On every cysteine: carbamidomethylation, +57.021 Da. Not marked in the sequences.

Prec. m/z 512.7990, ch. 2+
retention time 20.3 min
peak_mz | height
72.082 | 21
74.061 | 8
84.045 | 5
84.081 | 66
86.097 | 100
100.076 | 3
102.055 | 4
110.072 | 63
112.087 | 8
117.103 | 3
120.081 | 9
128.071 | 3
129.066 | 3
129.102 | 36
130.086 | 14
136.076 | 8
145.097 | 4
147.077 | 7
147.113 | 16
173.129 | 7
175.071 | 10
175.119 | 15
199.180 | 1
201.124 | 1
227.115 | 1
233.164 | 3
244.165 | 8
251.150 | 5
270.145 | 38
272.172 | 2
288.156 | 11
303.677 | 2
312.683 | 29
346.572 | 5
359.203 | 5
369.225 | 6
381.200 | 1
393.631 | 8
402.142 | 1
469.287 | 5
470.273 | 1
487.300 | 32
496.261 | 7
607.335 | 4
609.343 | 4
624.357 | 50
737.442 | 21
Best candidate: SSLLHSRPK
Estimated probability: 0.70
Runners-up: SSILHSRPK (0.25)
Leucine and isoleucine cannot be told apart here.
Observed mass: 1023.583 Da
Assigned peaks under the best match:
- 147.113: y1
- 244.165: y2
- 487.300: y4
- 624.357: y5
- 312.683: y5++
- 737.442: y6
- 369.225: y6++
- 469.287: y8++
- 175.071: b2
- 288.156: b3
- 129.102: y1-H2O
- 130.086: y1-NH3
- 470.273: y4-NH3
- 607.335: y5-NH3
- 303.677: y5-H2O++
- 270.145: b3-H2O
- 147.077: a2
- 173.129: internal SL-CO
- 201.124: internal SL
- 251.150: internal LH
- 381.200: internal HSR
- 84.081: Imm-K-NH3
- 86.097: Imm-L/I
- 110.072: Imm-H
- 112.087: Imm-R-NH3

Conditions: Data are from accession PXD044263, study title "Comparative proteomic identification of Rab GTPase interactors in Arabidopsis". Sample source (organism): Arabidopsis thaliana. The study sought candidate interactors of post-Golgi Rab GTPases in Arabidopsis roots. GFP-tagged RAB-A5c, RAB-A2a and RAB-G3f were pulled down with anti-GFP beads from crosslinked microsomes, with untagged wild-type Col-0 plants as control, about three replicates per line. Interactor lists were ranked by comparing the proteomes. Conditions of this sample: strain: Col-0; material: roots; treatment: naphthyl acetic acid; dose: 5 µM; time: 3 days after treatment (17 days growth); medium: 0.3x Murashige and Skoog, 1% sucrose, liquid; extract: anti-GFP co-immunoprecipitation of crosslinked microsomes. The peptides result from digestion with trypsin. Instrument for these spectra: Q Exactive.